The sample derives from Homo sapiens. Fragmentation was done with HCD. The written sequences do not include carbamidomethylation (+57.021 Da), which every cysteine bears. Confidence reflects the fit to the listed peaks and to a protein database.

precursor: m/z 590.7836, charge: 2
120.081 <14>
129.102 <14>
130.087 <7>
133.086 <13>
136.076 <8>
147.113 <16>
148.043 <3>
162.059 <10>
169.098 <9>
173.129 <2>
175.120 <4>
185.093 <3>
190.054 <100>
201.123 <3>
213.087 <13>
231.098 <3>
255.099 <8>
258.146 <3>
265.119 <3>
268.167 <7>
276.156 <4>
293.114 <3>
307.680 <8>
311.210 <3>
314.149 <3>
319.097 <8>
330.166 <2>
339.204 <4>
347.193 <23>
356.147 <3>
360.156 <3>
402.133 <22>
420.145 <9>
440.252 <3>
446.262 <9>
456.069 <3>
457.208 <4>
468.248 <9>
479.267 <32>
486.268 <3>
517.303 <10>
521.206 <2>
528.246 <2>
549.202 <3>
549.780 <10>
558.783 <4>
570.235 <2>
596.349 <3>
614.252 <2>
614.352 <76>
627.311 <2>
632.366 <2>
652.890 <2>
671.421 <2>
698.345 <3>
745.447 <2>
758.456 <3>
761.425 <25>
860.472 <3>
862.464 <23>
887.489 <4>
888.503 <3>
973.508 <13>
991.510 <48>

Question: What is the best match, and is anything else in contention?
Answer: [Acetyl]-M[Oxidation]ETFPAVAEK (firm, 99%)

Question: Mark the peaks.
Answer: imm. F at 120.081 | y1-18 at 129.102 | y1-17 at 130.087 | y1 at 147.113 | a1 at 162.059 | int. PA at 169.098 | b1 at 190.054 | int. ET-18 at 213.087 | int. ET at 231.098 | b2-64 at 255.099 | y2-18 at 258.146 | int. PAV at 268.167 | y2 at 276.156 | y6^2 at 307.680 | b2 at 319.097 | y3-17 at 330.166 | int. PAVA at 339.204 | y3 at 347.193 | b3-64 at 356.147 | b3-18 at 402.133 | b3 at 420.145 | y4 at 446.262 | int. PAVAE at 468.248 | y5 at 517.303 | b4-18 at 549.202 | precursor-64^2 at 558.783 | y6 at 614.352 | y7 at 761.425 | y8 at 862.464 | y9-18 at 973.508 | y9 at 991.510

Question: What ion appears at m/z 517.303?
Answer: m/z 517.303 represents y5, namely the last 5 residues (AVAEK), charge 1+.

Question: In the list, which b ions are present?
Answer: b1, b2 and b3.